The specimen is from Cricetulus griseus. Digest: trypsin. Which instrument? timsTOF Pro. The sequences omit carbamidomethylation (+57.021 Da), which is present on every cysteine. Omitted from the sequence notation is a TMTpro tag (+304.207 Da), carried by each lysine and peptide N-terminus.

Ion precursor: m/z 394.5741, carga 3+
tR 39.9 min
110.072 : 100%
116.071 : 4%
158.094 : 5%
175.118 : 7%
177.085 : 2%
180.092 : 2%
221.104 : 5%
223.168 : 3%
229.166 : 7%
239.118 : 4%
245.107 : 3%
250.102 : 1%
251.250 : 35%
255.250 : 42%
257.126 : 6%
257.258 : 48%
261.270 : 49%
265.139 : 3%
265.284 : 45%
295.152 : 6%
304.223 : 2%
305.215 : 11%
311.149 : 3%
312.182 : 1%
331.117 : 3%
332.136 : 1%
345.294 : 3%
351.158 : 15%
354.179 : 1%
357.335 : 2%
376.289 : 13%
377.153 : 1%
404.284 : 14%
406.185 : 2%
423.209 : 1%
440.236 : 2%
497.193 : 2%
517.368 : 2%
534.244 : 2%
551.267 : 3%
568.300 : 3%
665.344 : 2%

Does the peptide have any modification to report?
No.

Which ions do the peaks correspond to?
immonium H 110.07; y1-17 158.09; y1 175.12; y2-17 295.15; tag ion 305.22; y2 312.18; int. PQQ 354.18; a1 376.29; b1 404.28; y3-17 423.21; y3 440.24; b2 517.37; y4-17 551.27; y4 568.30; y5 665.34

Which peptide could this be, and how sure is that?
VLPQQHR - 99%

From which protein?
HECT-type E3 ubiquitin transferase (I79_000157, G3GRK8), residues 16 to 22 (shared; other genes: 3).

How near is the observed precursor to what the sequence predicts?
Calc. m/z 394.5740, error +0.3 ppm.